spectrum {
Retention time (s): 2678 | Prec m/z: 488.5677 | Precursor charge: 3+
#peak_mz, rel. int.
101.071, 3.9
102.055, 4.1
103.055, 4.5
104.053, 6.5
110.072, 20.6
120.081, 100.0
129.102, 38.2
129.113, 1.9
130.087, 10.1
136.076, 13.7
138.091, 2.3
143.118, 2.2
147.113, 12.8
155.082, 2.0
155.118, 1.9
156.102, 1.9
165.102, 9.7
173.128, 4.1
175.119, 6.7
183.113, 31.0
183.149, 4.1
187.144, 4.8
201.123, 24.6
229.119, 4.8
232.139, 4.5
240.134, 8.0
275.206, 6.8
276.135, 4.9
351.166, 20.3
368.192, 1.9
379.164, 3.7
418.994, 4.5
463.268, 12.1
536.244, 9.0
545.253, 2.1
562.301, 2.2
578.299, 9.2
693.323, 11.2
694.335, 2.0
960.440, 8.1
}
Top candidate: EVFQN[-17.0265]GLDDGMKK (0.65)
Neutral mass: 1462.681 Da
What each peak is:
imm(Q): 101.071
a1+: 102.055
imm(M): 104.053
imm(F): 120.081
y1-H2O+: 129.102
y1-NH3+: 130.087
y1+: 147.113
a2+: 201.123
b2+: 229.119
y4++: 232.139
y2+: 275.206
FQ internal: 276.135
y4+: 463.268
y10-NH3++: 536.244
y5+: 578.299
y6+: 693.323
y9+: 960.440

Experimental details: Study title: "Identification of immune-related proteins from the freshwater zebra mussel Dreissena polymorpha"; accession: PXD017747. The sample analysed here came from Dreissena polymorpha. Proteolysis: trypsin. Instrument: Q Exactive HF.